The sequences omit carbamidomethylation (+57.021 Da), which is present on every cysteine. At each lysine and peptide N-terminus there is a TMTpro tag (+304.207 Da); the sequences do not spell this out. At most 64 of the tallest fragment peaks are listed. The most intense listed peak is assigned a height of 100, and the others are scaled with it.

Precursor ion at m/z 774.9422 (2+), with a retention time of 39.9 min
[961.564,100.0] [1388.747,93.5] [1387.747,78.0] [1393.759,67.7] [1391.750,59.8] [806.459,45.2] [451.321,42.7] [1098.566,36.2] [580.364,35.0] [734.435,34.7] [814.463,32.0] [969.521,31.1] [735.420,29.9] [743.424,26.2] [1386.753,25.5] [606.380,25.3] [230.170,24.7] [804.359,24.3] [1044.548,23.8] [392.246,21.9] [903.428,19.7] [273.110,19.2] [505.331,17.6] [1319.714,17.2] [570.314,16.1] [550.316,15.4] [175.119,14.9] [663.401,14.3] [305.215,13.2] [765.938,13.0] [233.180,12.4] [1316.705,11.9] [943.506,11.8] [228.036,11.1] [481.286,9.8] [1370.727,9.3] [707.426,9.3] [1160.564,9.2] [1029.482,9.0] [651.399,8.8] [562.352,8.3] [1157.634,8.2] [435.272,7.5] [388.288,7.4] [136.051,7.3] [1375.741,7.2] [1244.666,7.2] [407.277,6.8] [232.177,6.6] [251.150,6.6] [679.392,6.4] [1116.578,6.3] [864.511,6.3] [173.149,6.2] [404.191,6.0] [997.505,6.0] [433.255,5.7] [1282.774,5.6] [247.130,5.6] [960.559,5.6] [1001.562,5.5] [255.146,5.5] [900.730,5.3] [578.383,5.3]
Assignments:
| m/z | ion |
|---|---|
| 806.459 | b5 |
| 451.321 | y1 |
| 1098.566 | b7 |
| 580.364 | y2 |
| 814.463 | y4 |
| 969.521 | b6 |
| 735.420 | b4 |
| 743.424 | y3 |
| 606.380 | b3 |
| 1044.548 | y6 |
| 392.246 | b1 |
| 505.331 | b2 |
| 570.314 | y7-H2O²⁺ |
| 305.215 | tag ion |
| 765.938 | prec-H2O²⁺ |
| 943.506 | y5 |
| 707.426 | a4 |
| 562.352 | y2-H2O |
| 1157.634 | y7 |
| 578.383 | a3 |
What it could be:
  SLTEAYEK: 99%
Modifications: only the fixed ones
Calculated mass: 1547.8692 Da
Mass error: +0.4 ppm
Backbone bonds with an ion: 7 of 7
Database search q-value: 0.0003
Species: Mus musculus
Measured neutral mass: 1547.870 Da
Cleavage: one end was not made by the enzyme

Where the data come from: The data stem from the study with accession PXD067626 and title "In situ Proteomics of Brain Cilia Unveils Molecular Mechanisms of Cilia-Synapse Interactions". Species of origin: Mus musculus. Peptides were generated by digestion with trypsin. Tandem mass spectra were obtained by HCD.